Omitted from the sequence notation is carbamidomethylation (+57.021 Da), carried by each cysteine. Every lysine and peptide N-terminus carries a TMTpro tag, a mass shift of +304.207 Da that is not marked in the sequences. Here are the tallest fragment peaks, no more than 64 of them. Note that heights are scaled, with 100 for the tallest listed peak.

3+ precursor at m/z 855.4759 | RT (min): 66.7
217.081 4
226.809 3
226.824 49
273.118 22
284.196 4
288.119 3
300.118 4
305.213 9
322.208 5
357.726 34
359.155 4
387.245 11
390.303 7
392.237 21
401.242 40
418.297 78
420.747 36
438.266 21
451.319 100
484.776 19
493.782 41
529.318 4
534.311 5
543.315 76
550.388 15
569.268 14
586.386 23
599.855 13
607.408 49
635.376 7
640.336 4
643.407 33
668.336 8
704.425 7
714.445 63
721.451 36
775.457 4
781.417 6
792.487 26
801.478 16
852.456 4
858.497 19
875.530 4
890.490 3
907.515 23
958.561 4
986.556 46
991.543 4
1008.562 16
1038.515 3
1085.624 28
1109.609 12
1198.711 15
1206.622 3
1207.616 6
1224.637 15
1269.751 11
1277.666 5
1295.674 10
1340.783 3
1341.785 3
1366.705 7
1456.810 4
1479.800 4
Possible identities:
  LPAGASGQVLAADTTDANGVK	99%
Elemental formula: C98[13C]14H188N26[15N]4O37
Monoisotopic mass: 2563.4103 Da
Share of listed intensity explained: 64%
Cleavages seen: 19 of 20
Protein: Cell wall surface anchor family protein (Bd3182, Q6MIH5)
Residues: 475-495
Protein's organism: Bdellovibrio bacteriovorus
Precursor neutral mass: 2563.406 Da
Stretches of unproven order: P2-A3
Annotated peaks:
217.081 4 internal-DT
226.809 3 n/a
226.824 49 n/a
273.118 22 internal-SGQ
284.196 4 internal-VLA
288.119 3 internal-ADT
300.118 4 n/a
305.213 9 tag ion
322.208 5 n/a
357.726 34 n/a
359.155 4 internal-AADT
387.245 11 n/a
390.303 7 a1
392.237 21 n/a
401.242 40 n/a
418.297 78 b1
420.747 36 n/a
438.266 21 n/a
451.319 100 y1
484.776 19 n/a
493.782 41 n/a
529.318 4 n/a
534.311 5 n/a
543.315 76 n/a
550.388 15 y2
569.268 14 n/a
586.386 23 b3
599.855 13 n/a
607.408 49 y3
635.376 7 n/a
640.336 4 n/a
643.407 33 b4
668.336 8 n/a
704.425 7 y4-NH3
714.445 63 b5
721.451 36 y4
775.457 4 y5-NH3
781.417 6 y13-NH3++
792.487 26 y5
801.478 16 b6
852.456 4 n/a
858.497 19 b7
875.530 4 n/a
890.490 3 y6-NH3
907.515 23 y6
958.561 4 a8
986.556 46 b8
991.543 4 y7-NH3
1008.562 16 y7
1038.515 3 n/a
1085.624 28 b9
1109.609 12 y8
1198.711 15 b10
1206.622 3 y9-H2O
1207.616 6 y9-NH3
1224.637 15 y9
1269.751 11 b11
1277.666 5 y10-H2O
1295.674 10 y10
1340.783 3 b12
1341.785 3 b12 isotope
1366.705 7 y11
1456.810 4 n/a
1479.800 4 y12

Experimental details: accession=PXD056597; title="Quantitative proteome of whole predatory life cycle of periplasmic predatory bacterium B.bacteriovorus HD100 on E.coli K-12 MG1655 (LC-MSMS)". The specimen is from Bdellovibrio bacteriovorus HD100. Sample conditions: strain: HD100 and K-12 MG1655; material: cell pellet; genotype: wild type; medium: Ca/HEPES buffer. Proteolysis was carried out with trypsin. Spectrometer: Orbitrap Fusion Lumos.